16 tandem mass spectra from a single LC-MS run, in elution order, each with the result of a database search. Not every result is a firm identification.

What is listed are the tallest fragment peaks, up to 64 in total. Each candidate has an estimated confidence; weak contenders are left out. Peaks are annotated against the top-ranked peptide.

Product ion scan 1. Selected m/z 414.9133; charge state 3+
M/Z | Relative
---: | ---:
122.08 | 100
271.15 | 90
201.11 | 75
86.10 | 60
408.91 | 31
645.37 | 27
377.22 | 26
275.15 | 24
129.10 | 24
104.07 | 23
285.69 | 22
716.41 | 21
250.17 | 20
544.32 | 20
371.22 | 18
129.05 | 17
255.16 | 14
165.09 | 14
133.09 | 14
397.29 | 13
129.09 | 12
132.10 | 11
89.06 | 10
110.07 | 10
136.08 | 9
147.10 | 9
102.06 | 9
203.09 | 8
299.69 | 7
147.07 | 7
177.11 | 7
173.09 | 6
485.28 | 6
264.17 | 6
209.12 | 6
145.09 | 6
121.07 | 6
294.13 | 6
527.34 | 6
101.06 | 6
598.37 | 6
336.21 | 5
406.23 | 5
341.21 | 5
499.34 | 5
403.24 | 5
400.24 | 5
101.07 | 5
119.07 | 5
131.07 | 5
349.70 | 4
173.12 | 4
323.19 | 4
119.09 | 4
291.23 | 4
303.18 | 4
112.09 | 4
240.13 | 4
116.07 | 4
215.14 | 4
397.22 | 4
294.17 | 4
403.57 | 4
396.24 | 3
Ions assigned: imm(L/I) = 86.10, imm(Q) = 101.07, imm(E) = 102.06, imm(R-NH3) = 112.09, y_1 = 132.10, b_4-H2O++ = 255.16, b_4++ = 264.17, b_5++ = 299.69, y_5++ = 323.19, b_6-H2O++ = 341.21, y_6-H2O++ = 349.70, b_3-H2O = 396.24, b_3-NH3 = 397.22, precursor-H2O+++ = 408.91, y_4 = 544.32, b_5 = 598.37, y_5 = 645.37, y_6 = 716.41
Call: REKIATQQRL
Assignment confidence: strong
PTMs: none; Calculated monoisotopic mass: 1241.7204 Da; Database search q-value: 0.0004; Protein: Max-binding protein MNT (MNT, Q99583)

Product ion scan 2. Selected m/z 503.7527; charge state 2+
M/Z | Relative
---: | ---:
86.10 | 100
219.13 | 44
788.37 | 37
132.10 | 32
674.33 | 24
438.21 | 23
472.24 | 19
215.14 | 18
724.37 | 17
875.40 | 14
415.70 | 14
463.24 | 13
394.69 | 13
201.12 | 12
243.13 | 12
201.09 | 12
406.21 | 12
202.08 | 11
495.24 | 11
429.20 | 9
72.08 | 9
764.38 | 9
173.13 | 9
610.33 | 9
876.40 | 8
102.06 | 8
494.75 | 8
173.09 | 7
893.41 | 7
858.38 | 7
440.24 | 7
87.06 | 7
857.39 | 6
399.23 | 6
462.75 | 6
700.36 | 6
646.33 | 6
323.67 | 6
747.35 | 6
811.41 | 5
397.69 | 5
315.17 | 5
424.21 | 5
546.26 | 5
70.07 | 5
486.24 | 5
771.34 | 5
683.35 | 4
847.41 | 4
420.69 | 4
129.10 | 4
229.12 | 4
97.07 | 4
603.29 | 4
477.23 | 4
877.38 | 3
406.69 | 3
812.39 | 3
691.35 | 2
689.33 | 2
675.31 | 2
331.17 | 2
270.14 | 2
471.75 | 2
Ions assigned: imm(L/I) = 86.10, imm(N) = 87.06, imm(E) = 102.06, y_1 = 132.10, y_2-H2O = 201.12, internal-NS = 202.08, a_2 = 215.14, y_2 = 219.13, b_2 = 243.13, y_3-H2O = 315.17, b_7++ = 394.69, b_3 = 399.23, b_8-H2O++ = 429.20, b_8++ = 438.21, precursor-CH4SO++ = 471.75, precursor-H2O++ = 494.75, precursor-NH3++ = 495.24, b_5 = 603.29, b_6-CH4SO = 610.33, a_6 = 646.33, b_6 = 674.33, b_7-CH4SO = 724.37, y_7-NH3 = 747.35, y_7 = 764.38, b_7-NH3 = 771.34, b_7 = 788.37, b_8-CH4SO = 811.41, a_8 = 847.41, b_8-H2O = 857.39, b_8-NH3 = 858.38, b_8 = 875.40, y_8-NH3 = 876.40, y_8 = 893.41
Call: LERM[+15.9949]GANSL
Assignment confidence: very strong
PTMs: oxidation on M4; Calculated monoisotopic mass: 1005.4913 Da; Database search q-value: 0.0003; Protein: Heterogeneous nuclear ribonucleoprotein M (HNRNPM, P52272)

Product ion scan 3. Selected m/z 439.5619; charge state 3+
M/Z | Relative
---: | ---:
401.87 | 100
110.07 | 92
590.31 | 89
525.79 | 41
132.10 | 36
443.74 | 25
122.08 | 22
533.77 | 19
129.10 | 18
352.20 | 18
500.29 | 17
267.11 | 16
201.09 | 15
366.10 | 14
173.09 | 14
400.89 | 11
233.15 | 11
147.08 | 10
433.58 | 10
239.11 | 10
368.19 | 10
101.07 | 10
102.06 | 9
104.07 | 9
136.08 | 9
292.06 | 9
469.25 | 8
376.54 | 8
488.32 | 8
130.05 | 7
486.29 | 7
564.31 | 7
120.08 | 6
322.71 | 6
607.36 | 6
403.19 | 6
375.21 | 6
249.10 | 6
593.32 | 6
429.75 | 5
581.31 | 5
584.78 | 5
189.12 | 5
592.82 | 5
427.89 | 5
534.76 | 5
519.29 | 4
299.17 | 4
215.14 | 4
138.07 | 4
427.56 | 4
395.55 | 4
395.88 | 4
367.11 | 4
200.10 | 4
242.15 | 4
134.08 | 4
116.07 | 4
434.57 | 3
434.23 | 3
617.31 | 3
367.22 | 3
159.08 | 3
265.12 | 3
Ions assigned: imm(E) = 102.06, imm(H) = 110.07, y_1 = 132.10, imm(Y) = 136.08, y_2-H2O = 215.14, y_2 = 233.15, a_2 = 239.11, b_2-H2O = 249.10, b_2 = 267.11, y_5++ = 322.71, y_4 = 488.32, y_8++ = 525.79, b_8-H2O++ = 533.77, y_9-H2O++ = 581.31, b_9-NH3++ = 584.78, y_9++ = 590.31
Call: HEYNERVRTL
Assignment confidence: very strong
PTMs: none; Calculated monoisotopic mass: 1315.6633 Da; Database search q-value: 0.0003; Protein: Centromere protein F (CENPF, P49454)

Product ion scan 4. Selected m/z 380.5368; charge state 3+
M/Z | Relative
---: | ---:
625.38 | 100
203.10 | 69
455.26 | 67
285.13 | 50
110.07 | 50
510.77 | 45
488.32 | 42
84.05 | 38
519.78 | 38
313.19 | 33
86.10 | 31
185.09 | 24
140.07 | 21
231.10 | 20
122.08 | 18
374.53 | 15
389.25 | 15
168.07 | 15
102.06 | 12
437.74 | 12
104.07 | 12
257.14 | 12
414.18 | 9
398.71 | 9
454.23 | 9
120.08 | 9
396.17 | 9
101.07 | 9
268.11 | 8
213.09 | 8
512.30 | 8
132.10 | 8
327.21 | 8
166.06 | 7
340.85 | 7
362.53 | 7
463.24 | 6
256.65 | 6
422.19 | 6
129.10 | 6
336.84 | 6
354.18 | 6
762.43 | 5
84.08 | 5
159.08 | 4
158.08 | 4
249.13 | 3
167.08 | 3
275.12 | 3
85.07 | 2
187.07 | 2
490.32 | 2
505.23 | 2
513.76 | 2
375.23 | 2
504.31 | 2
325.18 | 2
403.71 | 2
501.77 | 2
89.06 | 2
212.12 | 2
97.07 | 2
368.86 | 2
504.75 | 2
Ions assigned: imm(E-H2O) = 84.05, imm(L/I) = 86.10, imm(E) = 102.06, imm(H) = 110.07, imm(F) = 120.08, y_1 = 132.10, a_2 = 203.10, b_2-H2O = 213.09, b_2 = 231.10, internal-FH-CO = 257.14, internal-HH = 275.12, internal-FH = 285.13, y_5++ = 313.19, precursor-H2O+++ = 374.53, y_3 = 389.25, internal-EFH-H2O = 396.17, internal-EFH = 414.18, internal-FHH = 422.19, b_7++ = 454.23, y_7++ = 455.26, y_4 = 488.32, b_8++ = 504.75, y_8-H2O++ = 510.77, y_8++ = 519.78, y_5 = 625.38, y_6 = 762.43
Call: TEFHHVRTL
Assignment confidence: very strong
PTMs: none; Calculated monoisotopic mass: 1138.5883 Da; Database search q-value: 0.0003; Protein: A-kinase anchor protein 13 (AKAP13, Q12802)

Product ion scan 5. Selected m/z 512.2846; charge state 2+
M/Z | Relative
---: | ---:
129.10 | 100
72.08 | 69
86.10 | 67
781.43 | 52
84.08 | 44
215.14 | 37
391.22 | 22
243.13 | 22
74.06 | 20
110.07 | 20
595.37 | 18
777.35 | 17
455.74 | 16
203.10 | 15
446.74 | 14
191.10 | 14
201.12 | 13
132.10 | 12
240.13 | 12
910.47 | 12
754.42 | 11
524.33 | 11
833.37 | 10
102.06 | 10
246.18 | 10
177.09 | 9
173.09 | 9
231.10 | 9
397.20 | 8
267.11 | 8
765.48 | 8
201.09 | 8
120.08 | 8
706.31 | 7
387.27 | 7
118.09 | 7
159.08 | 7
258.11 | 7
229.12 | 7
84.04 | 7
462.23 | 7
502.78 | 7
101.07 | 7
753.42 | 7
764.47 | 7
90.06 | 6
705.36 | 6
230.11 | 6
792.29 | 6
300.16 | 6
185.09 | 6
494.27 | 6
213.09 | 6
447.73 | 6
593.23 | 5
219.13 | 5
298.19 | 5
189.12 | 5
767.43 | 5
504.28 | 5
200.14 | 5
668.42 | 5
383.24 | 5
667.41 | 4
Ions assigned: imm(V) = 72.08, imm(E-H2O) = 84.04, imm(L/I) = 86.10, imm(E) = 102.06, imm(H) = 110.07, y_1 = 132.10, internal-EA-CO = 173.09, internal-EA = 201.09, a_2 = 215.14, b_2 = 243.13, internal-GEA = 258.11, y_5++ = 298.19, b_3 = 300.16, y_3 = 387.27, y_7++ = 391.22, b_7++ = 397.20, b_8++ = 446.74, y_8++ = 455.74, y_4 = 524.33, y_5 = 595.37, y_7 = 781.43, y_8 = 910.47
Call: LEGEAHRVL
Assignment confidence: very strong
PTMs: none; Calculated monoisotopic mass: 1022.5509 Da; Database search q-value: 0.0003; Protein: Neutrophil cytosol factor 2 (NCF2, P19878)

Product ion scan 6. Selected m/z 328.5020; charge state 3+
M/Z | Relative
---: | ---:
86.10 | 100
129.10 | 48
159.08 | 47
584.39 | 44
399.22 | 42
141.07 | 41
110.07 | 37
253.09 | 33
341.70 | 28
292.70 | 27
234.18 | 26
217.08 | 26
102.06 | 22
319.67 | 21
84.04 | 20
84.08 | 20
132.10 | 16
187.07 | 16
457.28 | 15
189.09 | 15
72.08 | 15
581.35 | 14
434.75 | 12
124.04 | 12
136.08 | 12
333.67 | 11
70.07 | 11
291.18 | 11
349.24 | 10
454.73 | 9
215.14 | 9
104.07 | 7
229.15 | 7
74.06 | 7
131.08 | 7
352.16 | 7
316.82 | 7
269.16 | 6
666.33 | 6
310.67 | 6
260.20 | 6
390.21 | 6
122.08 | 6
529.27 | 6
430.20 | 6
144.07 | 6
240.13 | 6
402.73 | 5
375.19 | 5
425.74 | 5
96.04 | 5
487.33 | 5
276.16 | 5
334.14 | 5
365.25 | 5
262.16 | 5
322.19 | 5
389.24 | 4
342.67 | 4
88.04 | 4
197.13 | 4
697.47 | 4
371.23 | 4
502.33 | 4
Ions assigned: imm(V) = 72.08, imm(T) = 74.06, imm(E-H2O) = 84.04, imm(L/I) = 86.10, imm(D) = 88.04, imm(E) = 102.06, imm(H) = 110.07, y_1 = 132.10, a_2 = 159.08, b_2 = 187.07, y_2 = 269.16, y_5++ = 291.18, y_6++ = 341.70, y_7-H2O++ = 390.21, y_7++ = 399.22, internal-DTGR = 430.20, y_8-H2O++ = 454.73, y_5 = 581.35
Call: GEDTGRVHL
Assignment confidence: very strong
PTMs: none; Calculated monoisotopic mass: 982.4832 Da; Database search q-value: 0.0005; Protein: SH3 domain-containing protein 19 (SH3D19, Q5HYK7)

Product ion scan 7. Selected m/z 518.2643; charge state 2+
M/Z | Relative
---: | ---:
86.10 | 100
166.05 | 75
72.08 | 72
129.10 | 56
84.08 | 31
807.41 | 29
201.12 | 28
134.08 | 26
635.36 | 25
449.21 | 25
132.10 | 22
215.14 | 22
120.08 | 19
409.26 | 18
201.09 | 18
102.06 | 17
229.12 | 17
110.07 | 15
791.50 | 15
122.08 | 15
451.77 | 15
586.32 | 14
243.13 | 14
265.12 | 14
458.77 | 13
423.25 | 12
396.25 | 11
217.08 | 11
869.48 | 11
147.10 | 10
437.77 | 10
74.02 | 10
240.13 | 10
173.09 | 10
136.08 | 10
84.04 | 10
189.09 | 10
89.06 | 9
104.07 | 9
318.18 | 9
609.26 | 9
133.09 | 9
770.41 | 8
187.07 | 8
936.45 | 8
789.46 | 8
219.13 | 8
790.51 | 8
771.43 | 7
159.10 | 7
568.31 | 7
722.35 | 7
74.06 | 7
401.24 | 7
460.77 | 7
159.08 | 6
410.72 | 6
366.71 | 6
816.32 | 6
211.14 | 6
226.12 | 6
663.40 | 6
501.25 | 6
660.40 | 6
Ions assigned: imm(V) = 72.08, imm(E-H2O) = 84.04, imm(E) = 102.06, imm(F) = 120.08, a_2 = 201.12, b_2 = 229.12, y_7 = 807.41, y_8 = 936.45
Call: VENFRSQGV
Assignment confidence: weak

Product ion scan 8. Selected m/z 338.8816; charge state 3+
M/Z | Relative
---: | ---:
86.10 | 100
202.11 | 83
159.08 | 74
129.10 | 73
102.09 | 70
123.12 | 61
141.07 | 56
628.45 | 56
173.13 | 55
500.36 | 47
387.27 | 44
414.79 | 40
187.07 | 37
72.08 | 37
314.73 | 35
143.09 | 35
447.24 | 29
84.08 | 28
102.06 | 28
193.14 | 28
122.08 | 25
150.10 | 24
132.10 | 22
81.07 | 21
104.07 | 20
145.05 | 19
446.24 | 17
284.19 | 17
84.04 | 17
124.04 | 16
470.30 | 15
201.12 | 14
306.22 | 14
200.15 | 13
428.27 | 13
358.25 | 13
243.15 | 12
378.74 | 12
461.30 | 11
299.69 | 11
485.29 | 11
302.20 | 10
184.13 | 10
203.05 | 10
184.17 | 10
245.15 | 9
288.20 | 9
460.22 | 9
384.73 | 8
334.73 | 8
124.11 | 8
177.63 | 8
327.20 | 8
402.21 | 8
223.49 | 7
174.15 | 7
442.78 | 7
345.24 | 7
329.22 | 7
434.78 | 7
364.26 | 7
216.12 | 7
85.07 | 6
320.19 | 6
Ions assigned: imm(V) = 72.08, imm(E-H2O) = 84.04, imm(K-NH3) = 84.08, imm(L/I) = 86.10, imm(E) = 102.06, y_1 = 132.10, a_2 = 159.08, b_2 = 187.07, y_2 = 288.20, y_5-NH3++ = 306.22, y_5++ = 314.73, internal-TVK = 329.22, y_6++ = 364.26, y_3 = 387.27, y_7++ = 414.79, y_8-H2O++ = 470.30, y_4 = 500.36, y_5 = 628.45
Call: GETVKIVRI
Assignment confidence: very strong
PTMs: none; Calculated monoisotopic mass: 1013.6233 Da; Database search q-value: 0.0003; Protein: Protein PALS1 (PALS1, Q8N3R9)

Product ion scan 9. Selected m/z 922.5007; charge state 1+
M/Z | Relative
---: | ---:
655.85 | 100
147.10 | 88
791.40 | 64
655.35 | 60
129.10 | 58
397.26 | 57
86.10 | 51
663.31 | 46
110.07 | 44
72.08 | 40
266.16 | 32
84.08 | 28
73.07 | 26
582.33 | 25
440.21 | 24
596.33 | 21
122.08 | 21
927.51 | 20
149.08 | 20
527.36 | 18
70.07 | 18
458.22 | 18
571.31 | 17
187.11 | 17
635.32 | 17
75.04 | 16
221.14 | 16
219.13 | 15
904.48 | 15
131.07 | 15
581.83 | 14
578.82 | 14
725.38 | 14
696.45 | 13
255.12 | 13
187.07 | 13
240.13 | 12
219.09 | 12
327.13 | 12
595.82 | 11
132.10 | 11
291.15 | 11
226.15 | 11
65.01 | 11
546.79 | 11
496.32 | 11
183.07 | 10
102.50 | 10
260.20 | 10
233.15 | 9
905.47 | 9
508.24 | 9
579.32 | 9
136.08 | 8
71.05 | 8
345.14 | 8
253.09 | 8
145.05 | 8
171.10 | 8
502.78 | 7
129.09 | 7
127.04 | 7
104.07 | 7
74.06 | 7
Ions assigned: imm(V) = 72.08, imm(K-NH3) = 84.08, imm(L/I) = 86.10, imm(H) = 110.07, y_1 = 132.10, y_2 = 260.20, y_3 = 397.26, y_4 = 496.32, b_5-H2O = 508.24, a_6 = 635.32, b_6 = 663.31, y_6 = 696.45, b_7 = 791.40, precursor-H2O = 904.48, precursor-NH3 = 905.47
Call: [-17.0265]-QDISVHKL
Assignment confidence: strong
PTMs: cyclisation to pyroglutamate on the N-terminus; Calculated monoisotopic mass: 921.4920 Da; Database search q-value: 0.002; Protein: U3 small nucleolar ribonucleoprotein protein MPP10 (MPHOSPH10, O00566)

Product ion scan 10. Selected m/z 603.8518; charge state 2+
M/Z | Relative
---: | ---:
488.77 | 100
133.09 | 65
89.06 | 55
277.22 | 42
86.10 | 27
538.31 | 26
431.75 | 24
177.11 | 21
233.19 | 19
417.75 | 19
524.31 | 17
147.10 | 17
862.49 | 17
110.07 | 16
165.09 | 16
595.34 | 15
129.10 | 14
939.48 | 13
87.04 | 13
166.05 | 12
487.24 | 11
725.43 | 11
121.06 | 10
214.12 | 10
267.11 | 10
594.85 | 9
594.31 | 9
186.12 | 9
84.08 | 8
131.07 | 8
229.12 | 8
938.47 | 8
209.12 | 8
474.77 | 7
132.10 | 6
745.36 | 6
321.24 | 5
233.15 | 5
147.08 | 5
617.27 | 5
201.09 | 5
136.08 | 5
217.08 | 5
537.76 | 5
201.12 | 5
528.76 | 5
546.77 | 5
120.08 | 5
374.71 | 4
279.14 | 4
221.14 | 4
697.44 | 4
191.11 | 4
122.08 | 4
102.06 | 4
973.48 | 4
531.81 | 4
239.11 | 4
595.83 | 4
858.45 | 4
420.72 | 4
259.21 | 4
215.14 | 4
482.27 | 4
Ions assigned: imm(L/I) = 86.10, imm(E) = 102.06, imm(H) = 110.07, y_1 = 132.10, a_2 = 201.12, b_2 = 229.12, b_7++ = 431.75, y_4 = 482.27, b_8++ = 488.77, b_9++ = 538.31, precursor-H2O++ = 594.85, precursor-NH3++ = 595.34, a_6 = 697.44, b_6 = 725.43, b_7 = 862.49
Call: VEIRNLHNVL
Assignment confidence: very strong
PTMs: none; Calculated monoisotopic mass: 1205.6881 Da; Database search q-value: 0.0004; Protein: Centromere protein F (CENPF, P49454)

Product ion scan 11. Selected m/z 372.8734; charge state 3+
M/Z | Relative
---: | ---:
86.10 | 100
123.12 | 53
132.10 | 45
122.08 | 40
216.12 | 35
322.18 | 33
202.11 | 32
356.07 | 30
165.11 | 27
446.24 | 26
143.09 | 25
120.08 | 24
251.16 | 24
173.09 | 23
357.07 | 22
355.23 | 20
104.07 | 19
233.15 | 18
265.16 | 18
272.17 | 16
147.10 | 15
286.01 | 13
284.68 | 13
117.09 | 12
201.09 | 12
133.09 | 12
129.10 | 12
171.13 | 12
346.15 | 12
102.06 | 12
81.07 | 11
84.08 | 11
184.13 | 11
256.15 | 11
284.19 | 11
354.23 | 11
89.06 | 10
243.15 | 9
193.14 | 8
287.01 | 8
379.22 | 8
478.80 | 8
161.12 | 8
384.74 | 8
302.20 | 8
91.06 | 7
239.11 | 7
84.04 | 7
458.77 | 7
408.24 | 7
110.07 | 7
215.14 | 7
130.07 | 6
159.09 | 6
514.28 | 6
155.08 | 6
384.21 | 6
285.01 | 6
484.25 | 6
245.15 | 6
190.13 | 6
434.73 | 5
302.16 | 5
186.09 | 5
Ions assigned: imm(E-H2O) = 84.04, imm(K-NH3) = 84.08, imm(L/I) = 86.10, imm(E) = 102.06, imm(H) = 110.07, imm(F) = 120.08, y_1 = 132.10, a_2 = 173.09, b_2 = 201.09, y_2-H2O = 215.14, y_2 = 233.15, y_7++ = 408.24, y_8++ = 458.77, b_9-H2O++ = 484.25, y_9-H2O++ = 514.28
Call: AETHIKGFTL
Assignment confidence: strong
PTMs: none; Calculated monoisotopic mass: 1115.5975 Da; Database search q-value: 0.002; Protein: Leucine-rich PPR motif-containing protein, mitochondrial (LRPPRC, P42704)

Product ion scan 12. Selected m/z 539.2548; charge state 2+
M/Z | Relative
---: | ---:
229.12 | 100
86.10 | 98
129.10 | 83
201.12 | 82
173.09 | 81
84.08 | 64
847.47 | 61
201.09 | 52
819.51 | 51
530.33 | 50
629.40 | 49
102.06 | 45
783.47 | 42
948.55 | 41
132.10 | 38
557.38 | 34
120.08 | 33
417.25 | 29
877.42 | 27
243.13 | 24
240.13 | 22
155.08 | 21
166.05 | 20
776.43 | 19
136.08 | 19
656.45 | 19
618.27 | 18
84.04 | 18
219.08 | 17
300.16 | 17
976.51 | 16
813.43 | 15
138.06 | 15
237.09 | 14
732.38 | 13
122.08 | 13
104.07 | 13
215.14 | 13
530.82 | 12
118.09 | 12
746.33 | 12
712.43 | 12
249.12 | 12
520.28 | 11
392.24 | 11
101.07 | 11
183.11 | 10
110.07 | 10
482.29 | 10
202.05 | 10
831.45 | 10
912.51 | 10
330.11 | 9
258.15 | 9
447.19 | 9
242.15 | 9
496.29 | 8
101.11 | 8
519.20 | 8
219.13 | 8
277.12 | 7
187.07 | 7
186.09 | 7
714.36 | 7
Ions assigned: imm(E-H2O) = 84.04, imm(L/I) = 86.10, imm(Q) = 101.07, imm(E) = 102.06, imm(H) = 110.07, imm(F) = 120.08, y_1 = 132.10, a_2 = 173.09, b_2 = 201.09, y_4-NH3++ = 240.13, y_2-H2O = 242.15, y_2-NH3 = 243.13, y_4 = 496.29, internal-SFM[+15.9949]H = 519.20, y_7-CH4SO = 813.43, y_7 = 877.42
Call: AESFM[+15.9949]HVQL
Assignment confidence: strong
PTMs: oxidation on M5; Calculated monoisotopic mass: 1076.4961 Da; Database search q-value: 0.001; Protein: Procollagen galactosyltransferase 1 (COLGALT1, Q8NBJ5)
Probable co-eluting peptide: VEAM[+15.9949]VIREL [z=2] - b_2 = 229.12, b_3 = 300.16, y_3 = 417.25, b_4 = 447.19, y_4 = 530.33, y_5 = 629.40, y_6 = 776.43, y_7 = 847.47, y_8 = 976.51

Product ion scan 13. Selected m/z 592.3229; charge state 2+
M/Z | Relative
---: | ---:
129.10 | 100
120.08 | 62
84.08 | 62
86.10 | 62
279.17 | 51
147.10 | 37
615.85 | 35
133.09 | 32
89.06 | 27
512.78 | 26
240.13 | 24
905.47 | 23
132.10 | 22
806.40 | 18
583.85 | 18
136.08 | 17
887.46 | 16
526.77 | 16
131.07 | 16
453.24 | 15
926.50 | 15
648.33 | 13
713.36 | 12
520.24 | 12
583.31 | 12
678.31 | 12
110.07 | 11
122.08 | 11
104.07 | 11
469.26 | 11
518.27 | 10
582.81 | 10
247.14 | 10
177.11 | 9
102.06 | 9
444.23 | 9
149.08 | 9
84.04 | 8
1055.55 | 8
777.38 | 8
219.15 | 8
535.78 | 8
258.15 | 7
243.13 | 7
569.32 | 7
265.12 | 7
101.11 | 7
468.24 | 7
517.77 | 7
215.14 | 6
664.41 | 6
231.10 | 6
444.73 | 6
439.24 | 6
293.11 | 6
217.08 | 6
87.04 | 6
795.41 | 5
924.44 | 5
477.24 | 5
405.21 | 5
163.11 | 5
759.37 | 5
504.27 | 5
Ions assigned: imm(E-H2O) = 84.04, imm(K-NH3) = 84.08, imm(L/I) = 86.10, a_1 = 101.11, imm(E) = 102.06, imm(F) = 120.08, y_1 = 132.10, internal-VF-CO = 219.15, b_2-H2O = 240.13, internal-VF = 247.14, b_2 = 258.15, y_2 = 279.17, b_3 = 405.21, b_8-H2O++ = 444.23, b_8-NH3++ = 444.73, b_8++ = 453.24, b_9-H2O++ = 517.77, b_4 = 520.24, b_9++ = 526.77, y_6 = 664.41, b_6 = 678.31, b_7 = 806.40, b_8-H2O = 887.46, b_8 = 905.47, y_8 = 926.50, y_9 = 1055.55
Call: KEFDGTKVFL
Assignment confidence: very strong
PTMs: none; Calculated monoisotopic mass: 1182.6285 Da; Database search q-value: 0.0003; Protein: tRNA (cytosine(72)-C(5))-methyltransferase NSUN6 (NSUN6, Q8TEA1)

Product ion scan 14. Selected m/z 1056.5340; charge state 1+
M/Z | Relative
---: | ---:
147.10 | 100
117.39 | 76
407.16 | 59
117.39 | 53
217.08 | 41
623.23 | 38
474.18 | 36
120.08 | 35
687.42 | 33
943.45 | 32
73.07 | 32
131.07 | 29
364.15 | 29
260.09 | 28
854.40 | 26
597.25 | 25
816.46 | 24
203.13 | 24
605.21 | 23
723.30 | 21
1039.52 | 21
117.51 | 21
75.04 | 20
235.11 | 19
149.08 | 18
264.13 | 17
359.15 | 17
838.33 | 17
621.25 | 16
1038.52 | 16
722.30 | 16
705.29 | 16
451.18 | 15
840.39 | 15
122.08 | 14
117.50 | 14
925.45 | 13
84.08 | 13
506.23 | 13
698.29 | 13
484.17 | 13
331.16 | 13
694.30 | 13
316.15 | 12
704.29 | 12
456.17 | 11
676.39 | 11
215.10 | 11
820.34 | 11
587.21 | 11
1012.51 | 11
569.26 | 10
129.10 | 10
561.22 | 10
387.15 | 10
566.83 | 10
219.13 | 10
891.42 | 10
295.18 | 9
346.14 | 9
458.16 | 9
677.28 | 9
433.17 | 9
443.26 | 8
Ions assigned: y_4-NH3 = 443.26, a_4 = 456.17, b_4 = 484.17, b_5 = 597.25, y_6 = 687.42, b_6 = 698.29, y_7 = 816.46, b_7 = 854.40, precursor-H2O = 1038.52
Call: [-17.0265]-QEENITRAL
Assignment confidence: strong
PTMs: cyclisation to pyroglutamate on the N-terminus; Calculated monoisotopic mass: 1055.5247 Da; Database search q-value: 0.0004; Protein: DNA-directed RNA polymerases I, II, and III subunit RPABC1 (POLR2E, P19388)
Probable co-eluting peptide: SEFSGDVDSL [z=1] - b_2 = 217.08, y_2 = 219.13, b_3 = 364.15, b_4 = 451.18, b_6 = 623.23, b_7 = 722.30

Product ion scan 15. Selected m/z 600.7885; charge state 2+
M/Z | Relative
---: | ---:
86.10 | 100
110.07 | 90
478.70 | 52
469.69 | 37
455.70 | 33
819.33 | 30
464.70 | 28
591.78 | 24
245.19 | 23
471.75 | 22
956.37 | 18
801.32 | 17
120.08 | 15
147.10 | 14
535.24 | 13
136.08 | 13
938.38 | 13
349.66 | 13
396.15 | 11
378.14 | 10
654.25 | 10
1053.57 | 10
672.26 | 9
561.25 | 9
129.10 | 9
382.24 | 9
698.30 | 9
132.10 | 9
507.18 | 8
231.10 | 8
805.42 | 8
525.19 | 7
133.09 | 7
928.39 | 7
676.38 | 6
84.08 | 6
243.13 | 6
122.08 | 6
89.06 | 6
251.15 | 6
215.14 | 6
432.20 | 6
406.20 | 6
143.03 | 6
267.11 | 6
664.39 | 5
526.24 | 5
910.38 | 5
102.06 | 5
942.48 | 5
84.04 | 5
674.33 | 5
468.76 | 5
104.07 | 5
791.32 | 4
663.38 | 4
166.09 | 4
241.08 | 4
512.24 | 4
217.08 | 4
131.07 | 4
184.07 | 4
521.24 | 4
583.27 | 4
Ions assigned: imm(E-H2O) = 84.04, imm(L/I) = 86.10, a_1 = 102.06, imm(H) = 110.07, imm(F) = 120.08, y_1 = 132.10, a_2 = 231.10, b_2-H2O = 241.08, y_2 = 245.19, internal-HI = 251.15, internal-EH = 267.11, b_3-H2O = 378.14, y_3 = 382.24, b_3 = 396.15, internal-FFH = 432.20, b_7-H2O++ = 469.69, y_7++ = 471.75, b_7++ = 478.70, b_4-H2O = 507.18, b_4 = 525.19, b_8-H2O++ = 526.24, b_8++ = 535.24, internal-HEFF = 561.25, precursor-H2O++ = 591.78, b_5-H2O = 654.25, b_5 = 672.26, y_5 = 676.38, b_6-H2O = 801.32, y_6 = 805.42, b_6 = 819.33, b_7-H2O = 938.38, y_7 = 942.48
Call: EEHEFFHIL
Assignment confidence: very strong
PTMs: none; Calculated monoisotopic mass: 1199.5611 Da; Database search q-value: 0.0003; Protein: CCR4-NOT transcription complex subunit 8 (CNOT8, Q9UFF9)

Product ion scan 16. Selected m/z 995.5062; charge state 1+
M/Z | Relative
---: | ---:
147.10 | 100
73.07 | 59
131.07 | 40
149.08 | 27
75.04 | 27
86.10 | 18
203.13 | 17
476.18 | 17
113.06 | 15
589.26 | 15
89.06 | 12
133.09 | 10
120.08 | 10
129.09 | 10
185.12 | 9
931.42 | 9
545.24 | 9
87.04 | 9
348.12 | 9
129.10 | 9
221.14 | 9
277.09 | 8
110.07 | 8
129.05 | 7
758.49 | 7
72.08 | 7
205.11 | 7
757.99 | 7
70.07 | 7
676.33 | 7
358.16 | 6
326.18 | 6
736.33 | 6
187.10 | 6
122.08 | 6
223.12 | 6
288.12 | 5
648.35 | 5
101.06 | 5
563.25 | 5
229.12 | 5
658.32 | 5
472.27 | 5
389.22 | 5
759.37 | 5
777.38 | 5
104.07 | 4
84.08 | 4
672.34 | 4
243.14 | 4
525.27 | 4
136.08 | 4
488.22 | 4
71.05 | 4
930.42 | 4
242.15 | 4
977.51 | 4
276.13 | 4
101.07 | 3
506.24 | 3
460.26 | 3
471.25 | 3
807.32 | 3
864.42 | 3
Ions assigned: imm(L/I) = 86.10, imm(F) = 120.08, b_3 = 288.12, b_6-H2O = 545.24, b_6 = 563.25, b_7-H2O = 658.32, b_7 = 676.33, b_8-H2O = 759.37, b_8 = 777.38, b_9 = 864.42, precursor-H2O = 977.51
Call: SEAFAGLTSL
Assignment confidence: strong
PTMs: none; Calculated monoisotopic mass: 994.4971 Da; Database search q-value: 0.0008; Protein: Leucine-rich repeats and immunoglobulin-like domains protein 2 (LRIG2, O94898)

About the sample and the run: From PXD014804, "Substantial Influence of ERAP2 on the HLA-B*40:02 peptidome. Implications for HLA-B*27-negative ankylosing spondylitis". Sample species: Homo sapiens. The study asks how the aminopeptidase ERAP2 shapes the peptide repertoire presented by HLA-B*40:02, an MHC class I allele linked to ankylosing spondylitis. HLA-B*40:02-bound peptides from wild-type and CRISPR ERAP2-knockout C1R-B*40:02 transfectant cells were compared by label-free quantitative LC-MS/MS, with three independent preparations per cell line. Conditions of this sample: strain: HMy2.C1R transfected with HLA-B*40:02; material: B lymphoblastoid cells; extract: HLA class I-bound peptides (W6/32 immunoaffinity, acid elution). Note that the peptides were measured with no protease digestion. Tandem mass spectra were obtained on Q Exactive by means of HCD fragmentation.